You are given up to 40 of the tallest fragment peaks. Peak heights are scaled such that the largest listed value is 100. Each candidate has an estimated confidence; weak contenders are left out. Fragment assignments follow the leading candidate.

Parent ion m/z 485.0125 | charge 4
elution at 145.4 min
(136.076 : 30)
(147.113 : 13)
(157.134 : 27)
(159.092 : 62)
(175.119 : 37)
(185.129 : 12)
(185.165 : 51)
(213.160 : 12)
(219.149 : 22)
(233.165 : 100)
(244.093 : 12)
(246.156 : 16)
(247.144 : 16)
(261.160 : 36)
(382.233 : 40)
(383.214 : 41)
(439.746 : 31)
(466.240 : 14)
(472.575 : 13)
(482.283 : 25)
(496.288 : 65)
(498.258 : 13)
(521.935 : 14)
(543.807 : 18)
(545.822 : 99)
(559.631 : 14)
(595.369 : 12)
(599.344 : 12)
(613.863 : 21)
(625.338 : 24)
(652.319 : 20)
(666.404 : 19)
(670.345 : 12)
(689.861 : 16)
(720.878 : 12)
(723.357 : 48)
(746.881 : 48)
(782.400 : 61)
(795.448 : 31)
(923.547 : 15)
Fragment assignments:
- y1, 175.12
- y2, 246.16
- y3, 383.21
- y4, 482.28
- y5, 595.37
- y6, 666.40
- y7, 795.45
- y8, 923.55
- y9^2, 543.81
- y10^2, 625.34
- y11^2, 689.86
- y12^2, 746.88
- y12^3, 498.26
- y13^2, 782.40
- y13^3, 521.94
- y14^3, 559.63
- b2, 261.16
- a2, 233.17
- LA-CO internal, 157.13
- LA internal, 185.13
- LV-CO internal, 185.17
- LV internal, 213.16
- NE internal, 244.09
- imm Y, 136.08
Possible peptides:
1) LFLANEYYKEALVHAR (0.99)
Modifications: none | Calculated mass: 1936.0207 Da | Explained intensity: 58% | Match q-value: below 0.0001 | Protein match: Gem-associated protein 5 (rig, Q86BY9) | Protein positions: 1129-1144 | Measured neutral mass: 1936.021 Da | Residues whose order the peaks leave open: L1-F2

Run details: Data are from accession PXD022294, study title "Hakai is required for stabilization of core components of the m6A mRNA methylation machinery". The origin of the sample is Drosophila melanogaster. Recorded for this sample: strain: S2R+; material: cells; genotype: control knockdown (lacZ dsRNA). Digested with trypsin. The mass spectrometer used was Q Exactive Plus, with HCD as the fragmentation method.